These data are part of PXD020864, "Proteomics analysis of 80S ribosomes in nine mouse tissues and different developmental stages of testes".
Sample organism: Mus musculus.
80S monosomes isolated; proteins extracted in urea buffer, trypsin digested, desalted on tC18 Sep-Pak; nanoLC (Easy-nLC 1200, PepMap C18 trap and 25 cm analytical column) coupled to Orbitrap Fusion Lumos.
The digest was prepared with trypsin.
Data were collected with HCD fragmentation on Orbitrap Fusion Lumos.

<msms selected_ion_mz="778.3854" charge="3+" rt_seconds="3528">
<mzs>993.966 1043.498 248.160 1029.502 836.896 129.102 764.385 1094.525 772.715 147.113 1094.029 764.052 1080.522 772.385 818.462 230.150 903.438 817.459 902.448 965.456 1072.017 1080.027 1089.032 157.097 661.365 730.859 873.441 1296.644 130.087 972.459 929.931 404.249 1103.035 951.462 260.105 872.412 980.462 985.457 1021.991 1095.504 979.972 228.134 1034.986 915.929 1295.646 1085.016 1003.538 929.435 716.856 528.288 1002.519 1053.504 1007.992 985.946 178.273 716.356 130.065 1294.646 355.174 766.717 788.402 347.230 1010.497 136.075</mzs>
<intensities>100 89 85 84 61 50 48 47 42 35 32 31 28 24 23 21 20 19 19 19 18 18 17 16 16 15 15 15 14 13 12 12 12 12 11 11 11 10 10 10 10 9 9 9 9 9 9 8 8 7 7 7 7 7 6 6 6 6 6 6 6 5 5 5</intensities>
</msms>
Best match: [+43.0058]-IASGRPYNPSMSRPDAWGVTK
Assignment confidence: more likely than not
Neutral mass: 2332.134 Da
Fragment assignments: 993.966 b18++ | 1043.498 b19++ | 248.160 y2 | 836.896 b15++ | 129.102 a1 | 1094.525 b20++ 13C | 772.715 p-NH3+++ | 147.113 y1 | 1094.029 b20++ | 1080.522 y20-NH3++ | 772.385 p-H2O+++ | 230.150 y2-H2O | 903.438 y16++ | 902.448 b8 | 965.456 b17++ | 1080.027 y20-H2O++ | 1089.032 y20++ | 157.097 b1 | 661.365 y6 | 730.859 b13++ | 873.441 y8 | 130.087 y1-NH3 | 404.249 y4 | 872.412 b16++ | 985.457 b18-NH3++ | 228.134 b2 | 1034.986 b19-NH3++ | 1085.016 b20-H2O++ | 716.856 y13++ 13C | 528.288 b5 | 1053.504 y19++ | 716.356 y13++ | 788.402 b7 | 347.230 y3 | 136.075 Y immonium